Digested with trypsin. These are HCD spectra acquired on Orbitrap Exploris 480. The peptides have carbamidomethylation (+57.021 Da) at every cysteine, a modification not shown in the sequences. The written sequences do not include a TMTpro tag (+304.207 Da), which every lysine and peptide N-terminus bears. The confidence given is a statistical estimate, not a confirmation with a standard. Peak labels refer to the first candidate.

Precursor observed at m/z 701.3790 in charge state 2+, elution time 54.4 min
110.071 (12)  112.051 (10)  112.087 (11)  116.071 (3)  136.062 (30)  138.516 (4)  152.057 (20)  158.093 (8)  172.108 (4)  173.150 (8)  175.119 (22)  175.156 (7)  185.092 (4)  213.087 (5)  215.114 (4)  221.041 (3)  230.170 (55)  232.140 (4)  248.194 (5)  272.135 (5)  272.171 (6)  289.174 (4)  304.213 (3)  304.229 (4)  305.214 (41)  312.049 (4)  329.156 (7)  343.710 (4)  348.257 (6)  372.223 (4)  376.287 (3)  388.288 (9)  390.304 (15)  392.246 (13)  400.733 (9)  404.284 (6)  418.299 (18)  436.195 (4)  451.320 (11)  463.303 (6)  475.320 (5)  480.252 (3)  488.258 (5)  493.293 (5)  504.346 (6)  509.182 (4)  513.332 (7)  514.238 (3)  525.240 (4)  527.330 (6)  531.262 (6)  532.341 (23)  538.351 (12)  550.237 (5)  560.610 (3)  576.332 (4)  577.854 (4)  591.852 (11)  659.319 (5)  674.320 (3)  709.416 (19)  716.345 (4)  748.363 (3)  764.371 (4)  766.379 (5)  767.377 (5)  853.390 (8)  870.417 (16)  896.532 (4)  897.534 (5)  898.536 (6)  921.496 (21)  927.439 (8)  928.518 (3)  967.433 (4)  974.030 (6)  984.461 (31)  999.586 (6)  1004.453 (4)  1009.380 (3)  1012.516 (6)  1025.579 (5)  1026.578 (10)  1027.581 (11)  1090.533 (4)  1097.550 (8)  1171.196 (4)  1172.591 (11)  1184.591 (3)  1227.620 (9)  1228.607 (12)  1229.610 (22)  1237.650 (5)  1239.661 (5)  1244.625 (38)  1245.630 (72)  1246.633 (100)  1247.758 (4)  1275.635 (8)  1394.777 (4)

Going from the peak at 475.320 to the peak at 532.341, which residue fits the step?
That is a gap of 57.021, so it matches glycine (G) (residue mass 57.021).

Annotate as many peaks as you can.
112.087 (imm R-NH3), 158.093 (y(1)-NH3), 175.119 (y(1)), 215.114 (y(2)-NH3), 232.140 (y(2)), 272.135 (y(3)-NH3), 305.214 (cleaved tag), 329.156 (y(4)-NH3), 390.304 (a(1)), 418.299 (b(1)), 475.320 (b(2)), 504.346 (a(3)), 514.238 (y(7)-NH3), 531.262 (y(7)), 532.341 (b(3)), 659.319 (y(9)), 716.345 (y(10)), 853.390 (y(12)-NH3), 870.417 (y(12)), 927.439 (y(13)), 928.518 (b(9)), 967.433 (y(14)-NH3), 984.461 (y(14))

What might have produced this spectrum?
#1 LGGPGGGAGGAGGGR (0.99)